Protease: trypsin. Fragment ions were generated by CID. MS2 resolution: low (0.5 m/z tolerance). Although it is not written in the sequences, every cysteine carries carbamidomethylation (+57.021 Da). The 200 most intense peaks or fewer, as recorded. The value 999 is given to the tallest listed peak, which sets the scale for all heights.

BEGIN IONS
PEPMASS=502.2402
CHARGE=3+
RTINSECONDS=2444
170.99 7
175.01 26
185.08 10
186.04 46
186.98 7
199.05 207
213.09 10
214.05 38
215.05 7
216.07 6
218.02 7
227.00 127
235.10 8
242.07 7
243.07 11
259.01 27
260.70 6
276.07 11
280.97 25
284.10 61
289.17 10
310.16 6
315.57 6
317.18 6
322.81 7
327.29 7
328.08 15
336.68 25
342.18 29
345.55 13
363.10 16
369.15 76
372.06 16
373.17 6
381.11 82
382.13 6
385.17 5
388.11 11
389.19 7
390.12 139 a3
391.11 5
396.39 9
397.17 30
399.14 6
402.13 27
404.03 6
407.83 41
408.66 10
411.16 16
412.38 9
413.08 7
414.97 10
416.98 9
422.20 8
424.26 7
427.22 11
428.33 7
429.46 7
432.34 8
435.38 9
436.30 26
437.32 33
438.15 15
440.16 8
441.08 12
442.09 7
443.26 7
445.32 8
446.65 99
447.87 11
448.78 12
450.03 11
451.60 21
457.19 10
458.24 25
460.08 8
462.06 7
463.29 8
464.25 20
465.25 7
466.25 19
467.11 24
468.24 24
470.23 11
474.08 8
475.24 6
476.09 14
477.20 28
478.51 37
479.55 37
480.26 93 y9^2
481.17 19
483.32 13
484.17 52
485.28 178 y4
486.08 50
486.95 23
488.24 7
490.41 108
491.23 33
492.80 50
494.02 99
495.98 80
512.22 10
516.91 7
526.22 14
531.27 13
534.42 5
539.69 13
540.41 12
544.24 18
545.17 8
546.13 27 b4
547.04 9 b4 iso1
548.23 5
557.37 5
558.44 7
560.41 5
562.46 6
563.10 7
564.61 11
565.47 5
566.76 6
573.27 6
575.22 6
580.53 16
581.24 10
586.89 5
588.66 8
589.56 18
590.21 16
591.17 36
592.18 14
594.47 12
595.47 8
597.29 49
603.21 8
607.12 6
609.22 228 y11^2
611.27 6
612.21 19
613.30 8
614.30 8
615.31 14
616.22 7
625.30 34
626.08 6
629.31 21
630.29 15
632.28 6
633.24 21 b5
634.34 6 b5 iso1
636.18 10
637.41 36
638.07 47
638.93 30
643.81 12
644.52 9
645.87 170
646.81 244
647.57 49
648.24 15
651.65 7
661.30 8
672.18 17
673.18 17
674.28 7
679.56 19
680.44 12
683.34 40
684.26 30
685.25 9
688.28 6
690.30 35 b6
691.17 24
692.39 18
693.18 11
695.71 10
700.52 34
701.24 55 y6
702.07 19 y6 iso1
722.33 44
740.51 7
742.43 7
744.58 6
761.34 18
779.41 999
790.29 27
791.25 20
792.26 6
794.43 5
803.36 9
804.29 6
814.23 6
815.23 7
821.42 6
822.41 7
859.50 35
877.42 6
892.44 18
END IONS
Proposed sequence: CQEKSGNDTLPQK (99%)
Theoretical neutral mass: 1503.6988 Da | Cleavages seen: 6 of 12 | Measured neutral mass: 1503.699 Da | Order not shown by the fragments: C1-Q2, E3-K4, D8-T9, L10-K13